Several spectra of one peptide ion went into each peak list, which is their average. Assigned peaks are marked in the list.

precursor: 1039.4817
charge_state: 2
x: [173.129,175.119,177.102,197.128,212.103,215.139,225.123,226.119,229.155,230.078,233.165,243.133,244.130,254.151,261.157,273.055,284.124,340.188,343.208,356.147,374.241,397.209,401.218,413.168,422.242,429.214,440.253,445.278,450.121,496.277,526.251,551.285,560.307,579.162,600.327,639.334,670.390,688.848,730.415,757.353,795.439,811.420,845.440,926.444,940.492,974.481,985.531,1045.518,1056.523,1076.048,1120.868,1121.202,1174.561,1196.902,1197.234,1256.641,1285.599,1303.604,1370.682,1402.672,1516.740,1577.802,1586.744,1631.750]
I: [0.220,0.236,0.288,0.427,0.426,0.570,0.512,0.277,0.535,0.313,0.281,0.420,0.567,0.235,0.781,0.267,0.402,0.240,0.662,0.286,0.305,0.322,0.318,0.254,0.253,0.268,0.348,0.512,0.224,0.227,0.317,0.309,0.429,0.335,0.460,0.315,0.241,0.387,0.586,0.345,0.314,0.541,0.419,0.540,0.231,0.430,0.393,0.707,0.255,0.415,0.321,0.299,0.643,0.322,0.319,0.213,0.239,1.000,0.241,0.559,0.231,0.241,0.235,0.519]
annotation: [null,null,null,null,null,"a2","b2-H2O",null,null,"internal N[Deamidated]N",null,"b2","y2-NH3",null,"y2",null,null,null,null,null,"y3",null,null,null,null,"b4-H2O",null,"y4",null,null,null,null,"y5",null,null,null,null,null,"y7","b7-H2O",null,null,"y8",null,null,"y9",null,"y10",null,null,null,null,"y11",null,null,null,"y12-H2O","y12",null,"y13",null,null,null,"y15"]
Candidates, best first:
#1 ELGFN[Deamidated]NVEEAEDGLDALNK, probability 75%
#2 ELGFNN[Deamidated]VEEAEDGLDALNK, probability 25%

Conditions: The analysed material came from Escherichia coli. MS2 fragmentation method: HCD.